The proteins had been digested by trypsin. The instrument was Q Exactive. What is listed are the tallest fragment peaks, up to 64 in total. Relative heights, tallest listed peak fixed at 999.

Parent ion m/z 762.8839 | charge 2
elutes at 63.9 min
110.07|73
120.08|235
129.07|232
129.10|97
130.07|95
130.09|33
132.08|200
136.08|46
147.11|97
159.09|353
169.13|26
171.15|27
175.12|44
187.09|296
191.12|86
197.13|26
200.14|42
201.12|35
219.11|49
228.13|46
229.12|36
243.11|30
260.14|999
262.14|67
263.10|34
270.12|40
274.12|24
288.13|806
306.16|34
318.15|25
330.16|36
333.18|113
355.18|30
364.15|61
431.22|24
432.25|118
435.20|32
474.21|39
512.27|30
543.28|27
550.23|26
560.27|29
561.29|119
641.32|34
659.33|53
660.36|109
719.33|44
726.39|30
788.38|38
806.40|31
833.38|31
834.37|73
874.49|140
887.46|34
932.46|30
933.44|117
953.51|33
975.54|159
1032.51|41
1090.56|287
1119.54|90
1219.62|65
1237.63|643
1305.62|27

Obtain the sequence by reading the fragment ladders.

Charge 2+ and m/z 762.8839 put the neutral mass of the precursor at 1523.753 Da.

y series, reading in from the C-terminus, initial value water plus a proton (19.018):
y1 147.11: +128.09 = K
y2 262.14: +115.03 = D
y3 333.18: +71.04 = A
y4 432.25: +99.07 = V
y5 561.29: +129.04 = E
y6 660.36: +99.07 = V
y8 874.49: +214.13 = a gap consistent with L/I + T
y9 975.54: +101.05 = T
y10 1090.56: +115.02 = D
y11 1237.63: +147.07 = F
Gap from the last y ion to MH+: 287.13 = a gap consistent with M + R, or T + W

Series: b; read from: N-terminus; start: a proton (1.007):
b2 288.13: +287.12 = a gap consistent with M + R, or T + W
b3 435.20: +147.07 = F
b4 550.23: +115.03 = D

The steps fix [287.12]FDT[214.13]VEVADK, where a mass stands for residues that they leave open.

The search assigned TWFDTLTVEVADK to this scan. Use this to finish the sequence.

Gap 287.12 -> TW (287.127)
Gap 214.13 -> LT (214.132)
The peptide's calculated mass is 1523.751 Da.

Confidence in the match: 99%
Labelled peaks: 147.11 [y1 +K], 262.14 [y2 +D], 333.18 [y3 +A], 432.25 [y4 +V], 561.29 [y5 +E], 660.36 [y6 +V], 874.49 [y8 +LT], 975.54 [y9 +T], 1090.56 [y10 +D], 1237.63 [y11 +F], 288.13 [b2 +TW], 435.20 [b3 +F], 550.23 [b4 +D], 129.10 [y1-H2O], 130.09 [y1-NH3], 543.28 [y5-H2O], 1219.62 [y11-H2O], 270.12 [b2-H2O], 260.14 [a2], 201.12 [internal TV], 229.12 [internal VE], 263.10 [internal FD], 330.16 [internal DTL], 364.15 [internal FDT], 431.22 [internal DTLT], 120.08 [immonium F], 159.09 [immonium W]